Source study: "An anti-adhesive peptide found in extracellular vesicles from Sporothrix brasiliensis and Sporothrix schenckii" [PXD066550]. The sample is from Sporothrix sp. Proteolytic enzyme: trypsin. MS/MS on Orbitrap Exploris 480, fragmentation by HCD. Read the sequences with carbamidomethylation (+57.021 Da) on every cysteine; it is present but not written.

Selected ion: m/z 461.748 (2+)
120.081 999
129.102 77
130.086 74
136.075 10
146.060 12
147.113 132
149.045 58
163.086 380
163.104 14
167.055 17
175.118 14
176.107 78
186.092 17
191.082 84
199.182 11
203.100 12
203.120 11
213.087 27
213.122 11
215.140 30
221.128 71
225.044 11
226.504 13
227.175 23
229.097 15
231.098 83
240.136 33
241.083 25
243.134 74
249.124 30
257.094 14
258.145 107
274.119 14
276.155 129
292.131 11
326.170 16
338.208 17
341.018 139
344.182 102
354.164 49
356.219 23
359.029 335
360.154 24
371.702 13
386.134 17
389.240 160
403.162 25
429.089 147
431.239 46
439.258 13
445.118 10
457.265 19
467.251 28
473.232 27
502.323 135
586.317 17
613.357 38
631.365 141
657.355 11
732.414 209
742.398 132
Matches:
1. (+43.01)-FTEILEK (fairly confident)
Modified residues: carbamylation on the N-terminus
Chemical formula: C42H67N9O14
Theoretical neutral mass: 921.4807 Da
Share of listed intensity explained: 68%
Bond coverage: 6 of 6
Precursor neutral mass: 921.481 Da
Order not fixed by the main ion series: none
Interpreted peaks: 120.08 [imm(F)], 129.10 [y1-H2O+], 130.09 [y1-NH3+], 147.11 [y1+], 163.09 [a1+], 191.08 [b1+], 199.18 [IL-CO internal], 213.09 [TE-H2O internal], 215.14 [EI-CO internal], 227.18 [IL internal], 231.10 [TE internal], 243.13 [EI internal], 258.15 [y2-H2O+], 274.12 [b2-H2O+], 276.16 [y2+], 292.13 [b2+], 326.17 [TEI-H2O internal], 338.21 [EIL-H2O internal], 344.18 [TEI internal], 356.22 [EIL internal], 389.24 [y3+], 403.16 [b3-H2O+], 457.27 [TEIL internal], 502.32 [y4+], 613.36 [y5-H2O+], 631.37 [y5+], 732.41 [y6+]